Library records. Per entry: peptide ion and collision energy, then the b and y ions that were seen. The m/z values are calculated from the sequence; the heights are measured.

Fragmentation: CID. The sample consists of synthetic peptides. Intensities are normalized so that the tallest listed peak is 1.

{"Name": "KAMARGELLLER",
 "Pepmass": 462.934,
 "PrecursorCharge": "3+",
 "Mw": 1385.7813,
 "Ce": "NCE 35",
 "mz_values": [643.414, 629.850, 606.842, 594.332, 530.330, 528.812, 417.246, 175.119],
 "intensity_values": [0.020, 1.000, 0.010, 0.370, 0.020, 0.030, 0.030, 0.020],
 "ann": ["y5", "y11(2+)", "b11(2+)", "y10(2+)", "y4", "y9(2+)", "y3", "y1"]}

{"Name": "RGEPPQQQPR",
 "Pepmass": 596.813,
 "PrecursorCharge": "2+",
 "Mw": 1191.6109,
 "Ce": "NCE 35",
 "mz_values": [1036.517, 979.496, 921.454, 850.453, 793.395, 665.337, 537.278, 528.289, 518.762, 509.757, 461.230, 440.225, 425.730, 397.201, 377.204, 343.172, 272.172, 175.119],
 "intensity_values": [0.141, 0.064, 0.103, 1.000, 0.090, 0.038, 0.038, 0.077, 0.333, 0.051, 0.026, 0.026, 0.077, 0.077, 0.038, 0.487, 0.051, 0.103],
 "ann": ["y9", "y8", "b8", "y7", "b7", "b6", "b5", "y4", "y9(2+)", "b9(2+)", "b8(2+)", "b4", "y7(2+)", "b7(2+)", "y6(2+)", "b3", "y2", "y1"]}

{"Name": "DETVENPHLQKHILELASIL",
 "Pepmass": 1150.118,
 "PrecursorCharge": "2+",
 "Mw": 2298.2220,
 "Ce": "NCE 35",
 "mz_values": [1783.897, 1654.855, 1611.958, 1541.771, 1377.846, 1291.628, 1264.762, 1163.533, 1092.605, 1084.571, 1035.474, 1028.029, 1008.609, 984.513, 977.560, 948.994, 928.025, 922.390, 892.452, 871.550, 863.504, 827.931, 806.483, 771.389, 758.466, 757.956, 688.278, 574.235],
 "intensity_values": [0.030, 0.045, 0.061, 0.061, 0.015, 0.045, 0.015, 0.061, 0.106, 1.000, 0.106, 0.667, 0.045, 0.849, 0.015, 0.409, 0.061, 0.061, 0.197, 0.015, 0.045, 0.061, 0.030, 0.030, 0.015, 0.015, 0.015, 0.015],
 "ann": ["b15", "b14", "y14", "b13", "y12", "b11", "y11", "b10", "y19(2+)", "b19(2+)", "b9", "b18(2+)", "y9", "b17(2+)", "y17(2+)", "b16(2+)", "y16(2+)", "b8", "b15(2+)", "y8", "y15(2+)", "b14(2+)", "y14(2+)", "b13(2+)", "y7", "y13(2+)", "b6", "b5"]}

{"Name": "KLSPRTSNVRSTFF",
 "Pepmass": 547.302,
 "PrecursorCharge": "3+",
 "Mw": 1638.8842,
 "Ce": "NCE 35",
 "mz_values": [756.404, 737.910, 699.860, 664.376, 657.336, 656.344, 529.767, 492.285, 313.155, 242.186, 166.086],
 "intensity_values": [1.000, 0.145, 0.987, 0.013, 0.039, 0.263, 0.039, 0.079, 0.013, 0.013, 0.026],
 "ann": ["y6", "b13(2+)", "y12(2+)", "b12(2+)", "y5", "y11(2+)", "y9(2+)", "b9(2+)", "y2", "b2", "y1"]}

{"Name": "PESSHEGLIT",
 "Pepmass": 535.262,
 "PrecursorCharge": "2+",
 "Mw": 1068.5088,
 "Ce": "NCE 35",
 "mz_values": [972.463, 950.458, 843.421, 837.374, 724.290, 667.268, 475.733, 419.190, 401.167, 362.648, 314.135, 233.150, 227.103],
 "intensity_values": [0.020, 0.130, 0.110, 0.480, 0.080, 0.060, 1.000, 0.680, 0.020, 0.040, 0.020, 0.070, 0.070],
 "ann": ["y9", "b9", "y8", "b8", "b7", "b6", "b9(2+)", "b8(2+)", "b4", "b7(2+)", "b3", "y2", "b2"]}

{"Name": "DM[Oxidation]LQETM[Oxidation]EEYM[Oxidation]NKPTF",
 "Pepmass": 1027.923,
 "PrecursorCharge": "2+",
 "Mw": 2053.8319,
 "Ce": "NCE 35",
 "mz_values": [1792.777, 1691.660, 1679.693, 1563.565, 1551.634, 1449.522, 1422.592, 1321.544, 1302.486, 1174.509, 1139.423, 1045.466, 1010.381, 970.410, 945.384, 916.423, 896.892, 894.860, 881.338, 846.333, 840.350, 776.321, 753.360, 734.303, 633.255, 606.325, 587.758, 504.212, 492.282, 376.154, 364.187],
 "intensity_values": [0.030, 0.580, 0.100, 0.200, 0.400, 0.250, 0.500, 0.310, 0.380, 0.400, 0.520, 0.290, 0.840, 0.160, 0.460, 1.000, 0.620, 0.100, 0.200, 0.080, 0.140, 0.030, 0.700, 0.150, 0.280, 0.340, 0.010, 0.160, 0.260, 0.120, 0.590],
 "ann": ["y14", "b13", "y13", "b12", "y12", "b11", "y11", "y10", "b10", "y9", "b9", "y8", "b8", "y15(2+)", "b15(2+)", "y7", "y14(2+)", "b14(2+)", "b7", "b13(2+)", "y13(2+)", "y12(2+)", "y6", "b6", "b5", "y5", "y9(2+)", "b4", "y4", "b3", "y3"]}

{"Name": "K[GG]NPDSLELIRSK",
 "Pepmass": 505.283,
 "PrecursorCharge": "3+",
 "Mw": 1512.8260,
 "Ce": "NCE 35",
 "mz_values": [898.427, 769.384, 745.457, 684.367, 656.300, 640.852, 636.351, 616.414, 579.330, 569.268, 562.801, 530.803, 473.290, 449.717, 429.774, 390.246, 373.232, 357.188, 308.711, 234.145],
 "intensity_values": [0.030, 0.030, 0.060, 0.030, 0.040, 0.020, 0.090, 0.100, 1.000, 0.040, 0.010, 0.020, 0.130, 0.020, 0.020, 0.050, 0.030, 0.050, 0.050, 0.010],
 "ann": ["b7", "b6", "y6", "b11(2+)", "b5", "b10(2+)", "y11(2+)", "y5", "y10(2+)", "b4", "b9(2+)", "y9(2+)", "y8(2+)", "b7(2+)", "y7(2+)", "y3", "y6(2+)", "b2", "y5(2+)", "y2"]}

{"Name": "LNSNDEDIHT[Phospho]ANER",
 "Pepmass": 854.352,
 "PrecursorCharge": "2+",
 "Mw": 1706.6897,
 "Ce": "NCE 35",
 "mz_values": [1533.585, 1480.570, 1404.543, 1393.538, 1290.500, 1279.495, 1219.463, 1164.468, 1038.449, 1035.426, 920.399, 901.390, 807.315, 788.306, 740.789, 697.273, 673.279, 670.256, 645.754, 640.251, 610.235, 582.738, 544.236, 518.216, 489.242, 429.209, 418.204, 315.166, 304.162],
 "intensity_values": [0.080, 0.040, 0.100, 0.020, 0.170, 0.090, 0.030, 0.170, 0.620, 0.360, 0.480, 0.120, 0.640, 0.940, 1.000, 0.170, 0.080, 0.280, 0.020, 0.080, 0.030, 0.030, 0.240, 0.010, 0.640, 0.050, 0.370, 0.020, 0.100],
 "ann": ["b13", "y12", "b12", "y11", "b11", "y10", "b10", "y9", "b9", "y8", "y7", "b8", "y6", "b7", "y12(2+)", "y11(2+)", "b6", "y5", "b11(2+)", "y10(2+)", "b10(2+)", "y9(2+)", "b5", "y8(2+)", "y4", "b4", "y3", "b3", "y2"]}

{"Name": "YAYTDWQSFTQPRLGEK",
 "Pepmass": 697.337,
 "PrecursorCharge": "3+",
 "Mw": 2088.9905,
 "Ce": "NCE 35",
 "mz_values": [963.971, 928.521, 846.921, 796.397, 738.883, 645.844, 614.246, 538.298, 499.219, 398.171, 235.108],
 "intensity_values": [0.120, 1.000, 0.350, 0.160, 0.130, 0.040, 0.030, 0.010, 0.010, 0.020, 0.060],
 "ann": ["y16(2+)", "y8", "y14(2+)", "y13(2+)", "y12(2+)", "y11(2+)", "b5", "y9(2+)", "b4", "b3", "b2"]}

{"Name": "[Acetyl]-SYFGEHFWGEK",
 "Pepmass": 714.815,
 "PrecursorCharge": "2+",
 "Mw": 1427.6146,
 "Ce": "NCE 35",
 "mz_values": [1299.579, 1282.516, 1153.474, 1136.516, 1096.452, 989.448, 932.426, 910.373, 803.383, 763.305, 666.325, 650.293, 641.762, 626.246, 577.241, 568.762, 548.730, 519.256, 497.203, 495.227, 466.717, 455.690, 440.182, 402.195, 382.156, 333.666, 333.177, 293.113, 276.155],
 "intensity_values": [0.020, 0.160, 0.090, 0.230, 0.200, 1.000, 0.200, 0.310, 0.550, 0.240, 0.420, 0.620, 0.070, 0.040, 0.010, 0.800, 0.010, 0.370, 0.110, 0.190, 0.020, 0.160, 0.110, 0.050, 0.070, 0.060, 0.170, 0.080, 0.040],
 "ann": ["y10", "b10", "b9", "y9", "b8", "y8", "y7", "b7", "y6", "b6", "y5", "y10(2+)", "b10(2+)", "b5", "b9(2+)", "y9(2+)", "b8(2+)", "y4", "b4", "y8(2+)", "y7(2+)", "b7(2+)", "b3", "y6(2+)", "b6(2+)", "y5(2+)", "y3", "b2", "y2"]}

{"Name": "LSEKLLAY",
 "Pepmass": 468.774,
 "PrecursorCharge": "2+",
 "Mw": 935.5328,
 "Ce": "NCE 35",
 "mz_values": [823.456, 755.466, 736.424, 684.429, 607.381, 571.345, 479.286, 458.261, 412.232, 378.237, 368.716, 366.202, 342.718, 330.166, 286.176, 253.118, 229.634, 201.123, 182.081],
 "intensity_values": [0.200, 1.000, 0.530, 0.480, 0.100, 0.050, 0.020, 0.030, 0.040, 0.110, 0.020, 0.040, 0.010, 0.010, 0.020, 0.330, 0.010, 0.180, 0.640],
 "ann": ["y7", "b7", "y6", "b6", "y5", "b5", "y4", "b4", "y7(2+)", "b7(2+)", "y6(2+)", "y3", "b6(2+)", "b3", "b5(2+)", "y2", "b4(2+)", "b2", "y1"]}